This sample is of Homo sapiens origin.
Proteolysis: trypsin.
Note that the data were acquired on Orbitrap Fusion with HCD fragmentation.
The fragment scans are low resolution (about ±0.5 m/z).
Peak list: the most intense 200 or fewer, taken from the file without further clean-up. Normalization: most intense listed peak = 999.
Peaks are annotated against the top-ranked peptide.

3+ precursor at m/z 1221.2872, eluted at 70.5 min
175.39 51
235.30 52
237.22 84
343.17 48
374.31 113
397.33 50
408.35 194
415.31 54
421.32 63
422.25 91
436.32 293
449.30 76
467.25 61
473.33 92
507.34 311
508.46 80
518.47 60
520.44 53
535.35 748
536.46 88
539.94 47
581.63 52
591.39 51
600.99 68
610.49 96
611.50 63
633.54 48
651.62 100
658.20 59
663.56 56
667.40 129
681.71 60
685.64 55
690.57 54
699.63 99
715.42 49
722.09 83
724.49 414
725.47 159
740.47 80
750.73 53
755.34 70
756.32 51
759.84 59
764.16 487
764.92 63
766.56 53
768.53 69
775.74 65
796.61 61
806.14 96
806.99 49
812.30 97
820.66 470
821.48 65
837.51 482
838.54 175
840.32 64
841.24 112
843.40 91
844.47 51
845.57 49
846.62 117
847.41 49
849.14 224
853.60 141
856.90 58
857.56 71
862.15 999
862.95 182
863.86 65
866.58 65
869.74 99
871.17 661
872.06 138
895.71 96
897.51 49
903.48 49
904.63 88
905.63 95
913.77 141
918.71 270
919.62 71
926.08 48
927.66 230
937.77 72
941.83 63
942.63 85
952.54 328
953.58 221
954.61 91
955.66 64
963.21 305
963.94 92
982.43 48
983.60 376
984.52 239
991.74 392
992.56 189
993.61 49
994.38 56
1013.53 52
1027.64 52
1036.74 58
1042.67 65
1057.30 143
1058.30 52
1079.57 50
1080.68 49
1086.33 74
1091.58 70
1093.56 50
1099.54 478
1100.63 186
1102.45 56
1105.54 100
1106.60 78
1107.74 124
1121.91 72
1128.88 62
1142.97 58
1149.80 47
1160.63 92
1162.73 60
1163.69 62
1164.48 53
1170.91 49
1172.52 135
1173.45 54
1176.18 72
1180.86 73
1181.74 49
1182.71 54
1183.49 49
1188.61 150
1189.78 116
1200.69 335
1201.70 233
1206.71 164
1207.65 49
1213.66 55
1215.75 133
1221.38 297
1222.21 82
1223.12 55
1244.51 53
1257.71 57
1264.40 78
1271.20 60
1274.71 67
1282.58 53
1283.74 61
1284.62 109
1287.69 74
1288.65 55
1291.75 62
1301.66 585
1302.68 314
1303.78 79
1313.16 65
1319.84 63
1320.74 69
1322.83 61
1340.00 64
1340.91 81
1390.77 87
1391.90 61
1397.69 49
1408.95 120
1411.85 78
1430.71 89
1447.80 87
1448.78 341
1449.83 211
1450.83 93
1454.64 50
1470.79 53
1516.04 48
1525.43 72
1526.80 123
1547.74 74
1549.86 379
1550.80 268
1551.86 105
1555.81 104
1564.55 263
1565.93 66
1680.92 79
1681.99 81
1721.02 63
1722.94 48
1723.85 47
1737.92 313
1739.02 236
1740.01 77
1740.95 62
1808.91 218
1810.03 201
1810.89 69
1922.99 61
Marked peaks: y4++ at 237.22 | y3+ at 374.31 | b4+ at 436.32 | y4+ at 473.33 | a5+ at 507.34 | b5+ at 535.35 | b5+ iso1 at 536.46 | y5+ at 610.49 | y12++ at 651.62 | y6+ at 667.40 | b13++ at 699.63 | b7-H2O+ at 715.42 | y7+ at 724.49 | y7+ iso1 at 725.47 | b14++ at 764.16 | b15++ at 820.66 | y8+ at 837.51 | y8+ iso1 at 838.54 | y15++ at 841.24 | b8+ at 846.62 | y16++ at 869.74 | b16++ at 871.17 | b17-H2O++ at 918.71 | b17++ at 927.66 | b26+++ at 942.63 | y9+ at 952.54 | y9+ iso1 at 953.58 | b18++ at 963.21 | b9+ at 983.60 | b9+ iso1 at 984.52 | b19++ at 991.74 | b20++ at 1057.30 | y10+ at 1099.54 | y10+ iso1 at 1100.63 | b21++ at 1107.74 | b11-H2O+ at 1163.69 | y22-H2O++ at 1188.61 | y11+ at 1200.69 | y11+ iso1 at 1201.70 | y12-H2O+ at 1283.74 | y24++ at 1291.75 | y12+ at 1301.66 | y12+ iso1 at 1302.68 | b13+ at 1397.69 | y26++ at 1408.95 | y13-H2O+ at 1430.71 | y13+ at 1448.78 | y13+ iso1 at 1449.83 | b14+ or b29++ at 1526.80 | y14+ at 1549.86 | y14+ iso1 at 1550.80 | y29++ at 1564.55 | y15+ at 1680.92 | y15+ iso1 at 1681.99 | b16-H2O+ at 1722.94 | b16-H2O+ iso1 at 1723.85 | y16+ at 1737.92 | y16+ iso1 at 1739.02 | y17+ at 1808.91 | y17+ iso1 at 1810.03
Leading candidate: LGQHVPTLHPTSEELTIAGMTFTTFDLGGHVQAR (99%)
PTMs: none
Molecular formula: C162H253N45O50S
Matched intensity: 55%
Cleavages seen: 24 of 33
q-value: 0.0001